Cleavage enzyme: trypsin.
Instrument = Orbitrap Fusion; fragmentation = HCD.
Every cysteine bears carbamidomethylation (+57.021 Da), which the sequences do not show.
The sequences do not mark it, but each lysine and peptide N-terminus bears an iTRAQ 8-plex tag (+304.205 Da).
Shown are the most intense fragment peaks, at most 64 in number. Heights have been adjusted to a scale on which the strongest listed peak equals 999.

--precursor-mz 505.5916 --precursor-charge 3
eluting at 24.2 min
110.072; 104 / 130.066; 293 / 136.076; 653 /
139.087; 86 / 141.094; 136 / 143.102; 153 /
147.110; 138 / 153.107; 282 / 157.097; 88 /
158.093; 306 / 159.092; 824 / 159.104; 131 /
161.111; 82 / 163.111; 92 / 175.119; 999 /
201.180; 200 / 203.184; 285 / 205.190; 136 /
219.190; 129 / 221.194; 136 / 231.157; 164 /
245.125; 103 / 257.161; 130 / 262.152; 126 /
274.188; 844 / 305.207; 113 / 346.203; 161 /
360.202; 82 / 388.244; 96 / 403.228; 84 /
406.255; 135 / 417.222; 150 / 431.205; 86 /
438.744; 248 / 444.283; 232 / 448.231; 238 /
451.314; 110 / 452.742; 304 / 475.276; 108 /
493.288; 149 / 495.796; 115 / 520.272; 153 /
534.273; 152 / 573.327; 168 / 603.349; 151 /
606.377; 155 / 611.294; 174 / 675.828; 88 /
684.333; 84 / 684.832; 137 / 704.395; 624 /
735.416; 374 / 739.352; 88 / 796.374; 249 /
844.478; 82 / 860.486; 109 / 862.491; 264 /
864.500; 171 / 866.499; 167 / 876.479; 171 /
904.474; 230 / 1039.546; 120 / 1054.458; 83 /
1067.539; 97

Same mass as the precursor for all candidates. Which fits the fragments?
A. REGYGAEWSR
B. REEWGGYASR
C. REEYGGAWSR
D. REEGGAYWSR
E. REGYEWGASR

D, namely REEGGAYWSR.

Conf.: 0.99
Explained peaks: {"136.076": "immonium Y", "158.093": "y1-17", "159.092": "immonium W", "175.119": "y1", "231.157": "b1^2+", "245.125": "y2-17", "262.152": "y2", "360.202": "b3^2+", "417.222": "b5^2+", "431.205": "y3-17", "448.231": "y3", "452.742": "b6^2+", "534.273": "b7^2+", "573.327": "b2-17", "611.294": "y4", "739.352": "y6", "796.374": "y7", "876.479": "a6", "904.474": "b6", "1039.546": "a7", "1054.458": "y9", "1067.539": "b7"}